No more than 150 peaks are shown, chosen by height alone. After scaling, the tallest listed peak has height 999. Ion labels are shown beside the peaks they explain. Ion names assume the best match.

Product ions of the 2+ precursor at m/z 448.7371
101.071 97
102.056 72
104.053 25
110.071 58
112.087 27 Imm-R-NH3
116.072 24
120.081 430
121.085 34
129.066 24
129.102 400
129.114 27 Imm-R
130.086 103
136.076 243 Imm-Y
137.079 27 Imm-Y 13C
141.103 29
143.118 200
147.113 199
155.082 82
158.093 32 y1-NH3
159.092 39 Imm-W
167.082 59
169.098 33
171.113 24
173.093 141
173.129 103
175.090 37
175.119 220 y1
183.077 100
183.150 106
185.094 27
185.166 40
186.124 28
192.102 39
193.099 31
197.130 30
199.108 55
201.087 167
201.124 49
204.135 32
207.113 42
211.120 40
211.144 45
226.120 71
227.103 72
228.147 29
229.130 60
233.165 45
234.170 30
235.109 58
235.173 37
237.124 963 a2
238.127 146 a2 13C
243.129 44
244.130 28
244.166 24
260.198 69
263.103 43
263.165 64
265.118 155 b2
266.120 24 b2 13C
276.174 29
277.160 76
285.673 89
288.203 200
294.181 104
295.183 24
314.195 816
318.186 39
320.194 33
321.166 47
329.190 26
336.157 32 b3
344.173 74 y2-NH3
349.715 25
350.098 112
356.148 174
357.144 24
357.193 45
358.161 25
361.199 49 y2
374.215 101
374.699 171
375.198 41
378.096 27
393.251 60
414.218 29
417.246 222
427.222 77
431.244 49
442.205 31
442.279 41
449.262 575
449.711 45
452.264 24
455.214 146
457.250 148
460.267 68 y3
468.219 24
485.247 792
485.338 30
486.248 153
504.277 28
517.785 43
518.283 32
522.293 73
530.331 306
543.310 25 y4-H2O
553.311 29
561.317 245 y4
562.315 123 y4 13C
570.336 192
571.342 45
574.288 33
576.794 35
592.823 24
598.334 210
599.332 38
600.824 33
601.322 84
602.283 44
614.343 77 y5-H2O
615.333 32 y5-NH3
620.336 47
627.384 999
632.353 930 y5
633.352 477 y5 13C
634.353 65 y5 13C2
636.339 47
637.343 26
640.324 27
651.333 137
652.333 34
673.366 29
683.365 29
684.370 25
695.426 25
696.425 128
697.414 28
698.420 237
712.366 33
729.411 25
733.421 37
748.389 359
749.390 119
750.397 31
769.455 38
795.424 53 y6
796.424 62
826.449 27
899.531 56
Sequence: TYATVWR 0.99
Modified residues: none
Elemental formula: C42H61N11O11
Theoretical neutral mass: 895.4552 Da
Mass error: +5.0 ppm
Bond coverage: 6 of 6
Species: Methanococcus maripaludis
Residues the ladder does not order: none

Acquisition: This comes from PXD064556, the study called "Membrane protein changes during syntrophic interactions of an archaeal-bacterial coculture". Organisms in this study: Nitratidesulfovibrio vulgaris str. Hildenborough and Methanococcus maripaludis S2. Sample conditions: treatment: monoculture; material: whole cells; medium: CCMA medium, anaerobic, 37 °C; time: stationary phase. Proteins were digested with trypsin. The fragmentation method was HCD, and the measurements were made on Orbitrap Exploris 480.